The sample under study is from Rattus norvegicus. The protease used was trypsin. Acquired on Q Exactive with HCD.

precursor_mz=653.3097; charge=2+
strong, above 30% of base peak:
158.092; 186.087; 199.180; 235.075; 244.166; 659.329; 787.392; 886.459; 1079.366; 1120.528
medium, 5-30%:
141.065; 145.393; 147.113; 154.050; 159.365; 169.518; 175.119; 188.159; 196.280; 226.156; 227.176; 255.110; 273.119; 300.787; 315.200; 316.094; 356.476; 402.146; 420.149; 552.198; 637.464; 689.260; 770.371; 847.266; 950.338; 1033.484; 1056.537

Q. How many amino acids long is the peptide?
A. A total of 12 residues.

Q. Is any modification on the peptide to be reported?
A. Yes, this peptide has oxidation on M4.

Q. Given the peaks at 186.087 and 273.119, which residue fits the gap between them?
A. Observed 87.032, residue mass 87.032, matched to serine (S).

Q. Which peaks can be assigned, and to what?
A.
147.113,y1+
158.092,a2+
186.087,b2+
226.156,y2-H2O+
235.075,internal-SM(ox)
244.166,y2+
255.110,b3-H2O+
273.119,b3+
315.200,y3+
402.146,b4-H2O+
420.149,b4+
659.329,y6+
770.371,y7-NH3+
787.392,y7+
886.459,y8+
1033.484,y9+
1120.528,y10+

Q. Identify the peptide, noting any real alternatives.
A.
1) NASM(ox)VQSQEAPK (near certain)

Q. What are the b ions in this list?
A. b2, b3 and b4.

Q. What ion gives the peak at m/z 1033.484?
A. The annotation at m/z 1033.484 is y9+, which stands for the last 9 residues (MVQSQEAPK), charge 1+.